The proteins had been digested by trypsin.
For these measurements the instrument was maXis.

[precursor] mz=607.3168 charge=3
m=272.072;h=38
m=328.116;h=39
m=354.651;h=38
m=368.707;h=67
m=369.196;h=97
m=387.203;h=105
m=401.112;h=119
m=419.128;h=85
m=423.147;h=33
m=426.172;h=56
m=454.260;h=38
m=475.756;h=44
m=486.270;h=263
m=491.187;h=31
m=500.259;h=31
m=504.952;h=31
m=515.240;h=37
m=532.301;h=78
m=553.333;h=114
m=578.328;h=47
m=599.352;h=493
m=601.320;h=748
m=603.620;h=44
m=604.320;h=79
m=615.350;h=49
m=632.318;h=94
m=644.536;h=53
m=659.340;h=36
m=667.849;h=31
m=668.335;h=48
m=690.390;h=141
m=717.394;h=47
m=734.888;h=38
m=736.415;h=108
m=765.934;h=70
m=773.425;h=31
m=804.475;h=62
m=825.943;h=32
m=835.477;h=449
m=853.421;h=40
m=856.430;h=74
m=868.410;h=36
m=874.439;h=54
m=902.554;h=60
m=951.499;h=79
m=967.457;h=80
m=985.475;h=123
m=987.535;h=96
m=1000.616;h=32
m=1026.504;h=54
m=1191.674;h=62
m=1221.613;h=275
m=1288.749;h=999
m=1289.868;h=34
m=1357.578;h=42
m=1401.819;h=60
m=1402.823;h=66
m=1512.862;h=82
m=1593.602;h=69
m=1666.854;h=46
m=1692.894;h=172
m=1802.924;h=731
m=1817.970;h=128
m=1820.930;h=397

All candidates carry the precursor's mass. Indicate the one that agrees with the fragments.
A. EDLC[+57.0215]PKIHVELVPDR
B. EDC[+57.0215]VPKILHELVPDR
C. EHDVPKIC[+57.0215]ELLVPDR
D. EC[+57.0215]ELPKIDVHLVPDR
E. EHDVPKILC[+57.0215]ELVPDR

Chosen: D (EC[+57.0215]ELPKIDVHLVPDR). The b and y ions that match come to 6 for A, 5 for B, 5 for C, 16 for D and 5 for E.

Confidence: 99%
Identified fragments:
| m/z | ion |
|---|---|
| 387.203 | y_3 |
| 486.270 | y_4 |
| 599.352 | y_5 |
| 736.415 | y_6 |
| 368.707 | y_6^2 |
| 835.477 | y_7 |
| 475.756 | y_8^2 |
| 532.301 | y_9^2 |
| 1191.674 | y_10 |
| 1288.749 | y_11 |
| 1401.819 | y_12 |
| 765.934 | y_13^2 |
| 419.128 | b_3 |
| 985.475 | b_8 |
| 1221.613 | b_10 |
| 667.849 | b_11^2 |
| 717.394 | b_12^2 |
| 369.196 | y_3-H2O |
| 1512.862 | y_13-H2O |
| 272.072 | b_2-H2O |
| 401.112 | b_3-H2O |
| 853.421 | b_7-NH3 |
| 967.457 | b_8-H2O |
| 659.340 | b_11-NH3^2 |
| 601.320 | precursor-H2O^3 |
| 1402.823 | y_12 M+1 |